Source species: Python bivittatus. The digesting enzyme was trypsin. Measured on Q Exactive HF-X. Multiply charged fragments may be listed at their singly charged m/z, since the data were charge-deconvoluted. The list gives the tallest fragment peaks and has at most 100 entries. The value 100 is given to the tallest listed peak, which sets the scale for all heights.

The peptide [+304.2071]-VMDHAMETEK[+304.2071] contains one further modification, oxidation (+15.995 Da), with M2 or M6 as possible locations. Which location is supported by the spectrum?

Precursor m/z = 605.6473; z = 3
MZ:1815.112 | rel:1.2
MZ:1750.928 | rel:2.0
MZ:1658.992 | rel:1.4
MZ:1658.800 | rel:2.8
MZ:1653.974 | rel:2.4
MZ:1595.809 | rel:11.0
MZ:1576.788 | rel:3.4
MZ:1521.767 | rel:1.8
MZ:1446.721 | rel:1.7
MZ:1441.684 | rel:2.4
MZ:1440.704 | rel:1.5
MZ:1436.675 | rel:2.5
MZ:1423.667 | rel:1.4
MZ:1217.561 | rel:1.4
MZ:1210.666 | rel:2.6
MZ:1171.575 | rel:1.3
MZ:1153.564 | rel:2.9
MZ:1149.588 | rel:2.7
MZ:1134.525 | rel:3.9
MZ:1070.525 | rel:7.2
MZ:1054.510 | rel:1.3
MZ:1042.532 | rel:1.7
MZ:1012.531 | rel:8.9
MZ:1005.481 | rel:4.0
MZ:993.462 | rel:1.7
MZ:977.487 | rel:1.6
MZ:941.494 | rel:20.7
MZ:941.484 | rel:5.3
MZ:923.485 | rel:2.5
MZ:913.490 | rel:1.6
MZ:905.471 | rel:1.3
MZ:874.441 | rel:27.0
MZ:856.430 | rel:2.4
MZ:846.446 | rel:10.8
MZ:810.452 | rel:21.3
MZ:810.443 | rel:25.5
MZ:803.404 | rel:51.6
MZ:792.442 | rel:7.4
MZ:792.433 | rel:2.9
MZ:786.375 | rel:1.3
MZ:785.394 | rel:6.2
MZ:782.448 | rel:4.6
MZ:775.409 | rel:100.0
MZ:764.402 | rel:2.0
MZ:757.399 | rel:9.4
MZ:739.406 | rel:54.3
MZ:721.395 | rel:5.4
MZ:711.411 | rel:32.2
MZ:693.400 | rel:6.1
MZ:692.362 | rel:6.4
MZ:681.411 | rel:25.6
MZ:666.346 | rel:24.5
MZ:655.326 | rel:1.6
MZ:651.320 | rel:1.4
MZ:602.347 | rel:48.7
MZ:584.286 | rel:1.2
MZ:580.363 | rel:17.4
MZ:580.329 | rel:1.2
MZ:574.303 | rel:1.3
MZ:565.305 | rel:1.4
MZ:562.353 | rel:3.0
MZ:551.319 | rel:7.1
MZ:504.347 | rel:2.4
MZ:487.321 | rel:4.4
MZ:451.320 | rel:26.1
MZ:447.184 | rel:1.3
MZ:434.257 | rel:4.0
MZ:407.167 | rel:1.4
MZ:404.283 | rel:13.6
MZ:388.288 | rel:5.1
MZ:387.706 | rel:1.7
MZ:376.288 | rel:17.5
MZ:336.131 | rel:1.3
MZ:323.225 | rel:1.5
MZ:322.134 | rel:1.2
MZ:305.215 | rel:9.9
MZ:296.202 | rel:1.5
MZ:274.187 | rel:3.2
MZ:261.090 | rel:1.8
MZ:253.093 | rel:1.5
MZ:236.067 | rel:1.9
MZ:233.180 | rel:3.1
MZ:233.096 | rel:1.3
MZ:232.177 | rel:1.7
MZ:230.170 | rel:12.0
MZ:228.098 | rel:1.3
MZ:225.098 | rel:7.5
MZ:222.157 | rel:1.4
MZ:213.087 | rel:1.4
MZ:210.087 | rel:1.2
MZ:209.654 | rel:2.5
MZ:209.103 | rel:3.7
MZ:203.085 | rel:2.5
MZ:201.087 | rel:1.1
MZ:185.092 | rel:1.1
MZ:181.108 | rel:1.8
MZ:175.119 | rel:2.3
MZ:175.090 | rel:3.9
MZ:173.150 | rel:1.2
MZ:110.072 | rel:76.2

Modification site M2, peptide [+304.2071]-VM[+15.9949]DHAMETEK[+304.2071]. Placement on M2 fits b3+ at 666.346, b4+ at 803.404 and b5+ at 874.441; placement on M6 does not.

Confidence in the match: very strong
Ions assigned: 451.320 y1+ | 580.363 y2+ | 681.411 y3+ | 810.452 y4+ | 941.494 y5+ | 1012.531 y6+ | 1149.588 y7+ | 404.283 b1+ | 551.319 b2+ | 666.346 b3+ | 803.404 b4+ | 874.441 b5+ | 1005.481 b6+ | 1134.525 b7+ | 562.353 y2-H2O+ | 792.442 y4-H2O+ | 923.485 y5-H2O+ | 487.321 b2-CH4SO+ | 602.347 b3-CH4SO+ | 739.406 b4-CH4SO+ | 785.394 b4-H2O+ | 810.443 b5-CH4SO+ | 856.430 b5-H2O+ | 941.484 b6-CH4SO+ | 1070.525 b7-CH4SO+ | 1171.575 b8-CH4SO+ | 1217.561 b8-H2O+ | 376.288 a1+ | 775.409 a4+ | 846.446 a5+ | 977.487 a6+ | 175.090 internal AM-CO | 181.108 internal HA-CO | 203.085 internal AM | 209.103 internal HA | 225.098 internal DH-CO | 233.096 internal ME-CO | 253.093 internal DH | 261.090 internal ME | 110.072 imm. H | 305.215 tag ion